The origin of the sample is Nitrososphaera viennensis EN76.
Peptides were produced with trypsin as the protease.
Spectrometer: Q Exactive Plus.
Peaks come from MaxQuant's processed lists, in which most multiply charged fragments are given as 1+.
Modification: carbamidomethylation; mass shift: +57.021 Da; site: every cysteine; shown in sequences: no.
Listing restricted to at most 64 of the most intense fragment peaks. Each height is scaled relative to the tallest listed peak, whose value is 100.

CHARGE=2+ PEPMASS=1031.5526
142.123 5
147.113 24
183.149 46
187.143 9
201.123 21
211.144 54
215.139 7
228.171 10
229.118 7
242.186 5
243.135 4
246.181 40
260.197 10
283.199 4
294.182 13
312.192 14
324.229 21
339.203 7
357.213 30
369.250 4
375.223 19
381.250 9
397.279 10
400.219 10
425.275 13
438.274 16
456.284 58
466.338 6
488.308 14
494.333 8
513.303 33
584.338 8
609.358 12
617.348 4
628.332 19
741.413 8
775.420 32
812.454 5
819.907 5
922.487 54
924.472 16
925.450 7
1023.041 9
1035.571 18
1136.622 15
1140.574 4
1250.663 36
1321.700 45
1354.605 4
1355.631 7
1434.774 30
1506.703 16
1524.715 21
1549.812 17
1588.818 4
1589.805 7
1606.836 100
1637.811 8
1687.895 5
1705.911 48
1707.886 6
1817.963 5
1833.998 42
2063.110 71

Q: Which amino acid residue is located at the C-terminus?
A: K = lysine.

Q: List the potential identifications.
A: DIKVGDLANTIFGTEIEVK - 99%

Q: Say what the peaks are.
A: 147.113: y1, 187.143: internal-TI-CO, 201.123: a2, 215.139: internal-TI, 228.171: y2-H2O, 229.118: b2, 242.186: internal-IK, 243.135: internal-EI, 246.181: y2, 339.203: b3-H2O, 357.213: b3, 375.223: y3, 400.219: internal-KVGD, 438.274: b4-H2O, 456.284: b4, 488.308: y4, 513.303: b5, 617.348: y5, 628.332: b6, 741.413: b7, 775.420: y7, 812.454: b8, 922.487: y8, 1023.041: precursor-NH3++, 1035.571: y9, 1136.622: y10, 1250.663: y11, 1321.700: y12, 1434.774: y13, 1549.812: y14, 1588.818: y15-H2O, 1589.805: y15-NH3, 1606.836: y15, 1687.895: b16, 1705.911: y16, 1833.998: y17

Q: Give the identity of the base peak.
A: The signal at m/z 1606.836 corresponds to y15, namely the last 15 residues (GDLANTIFGTEIEVK), charge 1+.

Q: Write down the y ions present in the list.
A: y1, y2, y3, y4, y5, y7, y8, y9, y10, y11, y12, y13, y14, y15, y16 and y17.

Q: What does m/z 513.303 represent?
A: Identity of m/z 513.303: b5 - the first 5 residues (DIKVG), charge 1+.